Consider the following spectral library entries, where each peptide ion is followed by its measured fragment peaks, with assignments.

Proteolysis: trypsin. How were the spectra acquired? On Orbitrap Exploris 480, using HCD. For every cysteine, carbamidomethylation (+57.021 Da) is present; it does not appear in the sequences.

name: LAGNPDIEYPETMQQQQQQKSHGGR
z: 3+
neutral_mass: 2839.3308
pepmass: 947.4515
peak_mz: [127.0499,129.1018,138.1777,157.1331,175.1186,183.1133,185.1281,213.0871,216.1342,237.1230,242.1502,243.1092,289.1620,311.1715,315.1666,326.1708,328.1986,356.1929,396.2243,426.2201,455.2127,513.2518,551.2479,590.2843,618.2770,646.3629,704.3525,743.3739,748.8746,749.3744,757.8810,758.3799,769.4047,772.7731,810.3977,821.3942,829.0555,829.3908,839.4067,879.9252,897.4662,919.4617,920.4438,925.9375,930.4523,934.4428,1008.4521,1015.9763,1017.4630,1025.5242,1044.1121,1071.4921,1071.9913,1080.4951,1128.5447,1137.0416,1137.5428,1194.5516,1234.5663,1243.0773,1329.1143,1867.8735,2444.7493,2445.4727]
h: [8,33,6,25,6,6,35,24,9,7,14,10,20,19,7,14,9,34,18,11,11,12,15,9,12,9,8,22,6,12,7,41,8,7,7,14,8,25,16,7,7,14,6,16,9,100,18,59,8,9,7,7,18,45,8,15,43,15,9,77,7,8,10,7]
ann: [null,null,null,"a2","y1",null,"b2","int. PD","int. KS",null,"b3","int. AGN","y3",null,null,"int. PDI","a4","b4",null,"y4","int. PDIE","y5","b6-NH3",null,"int. PDIEY",null,null,null,null,null,null,null,"y7",null,"b8","y14++",null,null,null,null,"y8",null,null,"y16-NH3++",null,"y16++",null,"y17++",null,"y9",null,"y18-H2O++","y18-NH3++","y18++",null,"y19++",null,"y20++","y21-NH3++","y21++",null,"y16",null,null]
Conf.: confident, 99%